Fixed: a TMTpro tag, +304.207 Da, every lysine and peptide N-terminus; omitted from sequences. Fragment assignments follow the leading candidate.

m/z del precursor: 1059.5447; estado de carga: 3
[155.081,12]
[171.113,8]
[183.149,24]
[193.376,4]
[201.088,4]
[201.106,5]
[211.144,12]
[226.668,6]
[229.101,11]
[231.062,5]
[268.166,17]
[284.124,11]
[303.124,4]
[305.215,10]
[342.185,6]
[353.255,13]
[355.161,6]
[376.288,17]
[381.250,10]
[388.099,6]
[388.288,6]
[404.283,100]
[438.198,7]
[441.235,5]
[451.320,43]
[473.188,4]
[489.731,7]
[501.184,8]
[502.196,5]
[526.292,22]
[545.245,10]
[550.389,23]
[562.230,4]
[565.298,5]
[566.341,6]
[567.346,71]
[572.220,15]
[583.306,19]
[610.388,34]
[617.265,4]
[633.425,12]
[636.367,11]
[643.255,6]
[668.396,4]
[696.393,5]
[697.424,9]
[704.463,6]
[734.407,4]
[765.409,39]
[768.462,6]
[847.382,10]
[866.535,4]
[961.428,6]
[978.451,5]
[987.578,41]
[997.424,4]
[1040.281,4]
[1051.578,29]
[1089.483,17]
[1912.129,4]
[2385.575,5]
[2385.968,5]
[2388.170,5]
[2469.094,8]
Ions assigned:
451.320,y1+ +K
550.389,y2+ +V
697.424,y3+ +M(ox)
768.462,y4+ +A
1051.578,y7+ +PGE
526.292,y7++
404.283,b1+ +V
567.346,b2+ +Y
847.382,b4+ +C(triox)E
961.428,b5+ +N
1089.483,b6+ +Q
633.425,y3-CH4SO+
704.463,y4-CH4SO+
987.578,y7-CH4SO+
376.288,a1+
155.081,int PG
171.113,int IG
183.149,int LP-CO
201.088,int EA
201.106,int PM-CO
211.144,int LP
229.101,int PM
268.166,int PIG
284.124,int PGE
342.185,int PML
355.161,int PGEA
381.250,int LPIG
502.196,int PGEAM(ox)
583.306,int PIGLSD
305.215,whole tag
Likeliest peptide: VYC(triox)ENQPMLPIGLSDIPGEAM(ox)VK (0.40)
Observed mass: 3175.612 Da

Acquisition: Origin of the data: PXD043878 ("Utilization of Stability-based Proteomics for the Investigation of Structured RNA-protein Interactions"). The sample derives from Homo sapiens. Sample details: strain: LNCaP; material: nuclear lysate. The protease used was trypsin. Mass spectrometer: Orbitrap Exploris 480. Fragmentation method: HCD.